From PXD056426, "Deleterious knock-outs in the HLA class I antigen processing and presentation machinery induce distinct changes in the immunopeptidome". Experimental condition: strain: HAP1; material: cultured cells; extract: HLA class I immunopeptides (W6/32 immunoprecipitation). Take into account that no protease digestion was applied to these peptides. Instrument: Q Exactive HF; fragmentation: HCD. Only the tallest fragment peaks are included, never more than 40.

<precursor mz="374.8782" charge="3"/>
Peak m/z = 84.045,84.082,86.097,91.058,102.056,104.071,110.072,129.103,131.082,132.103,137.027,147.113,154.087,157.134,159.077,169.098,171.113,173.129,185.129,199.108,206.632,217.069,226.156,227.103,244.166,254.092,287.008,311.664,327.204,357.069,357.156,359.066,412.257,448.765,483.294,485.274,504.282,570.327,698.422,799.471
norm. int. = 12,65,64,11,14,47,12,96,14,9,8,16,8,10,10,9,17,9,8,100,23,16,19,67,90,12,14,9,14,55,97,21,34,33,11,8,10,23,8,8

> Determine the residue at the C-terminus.
That is lysine (K).

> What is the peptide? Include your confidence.
PEPTKSAPAPK - 99%

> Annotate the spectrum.
y1 = 147.113, y2 = 244.166, y4 = 412.257, y4 2+ = 206.632, y5 = 483.294, y6 = 570.327, y7 = 698.422, y8 = 799.471, y9 2+ = 448.765, b2 = 227.103, y1-H2O = 129.103, y2-H2O = 226.156, y10-H2O 2+ = 504.282, b6-H2O 2+ = 311.664, a2 = 199.108, PTK internal = 327.204, PTKSA internal = 485.274, E-H2O immonium = 84.045, K-NH3 immonium = 84.082, E immonium = 102.056

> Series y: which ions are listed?
y1, y2, y4, y5, y6, y7, y8 and y9.

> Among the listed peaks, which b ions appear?
b2.

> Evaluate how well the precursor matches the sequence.
The m/z calculates to 374.8766, so the error is +4.2 ppm.

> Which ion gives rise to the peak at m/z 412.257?
For m/z 412.257, the assignment is y4: the last 4 residues (PAPK), charge 1+.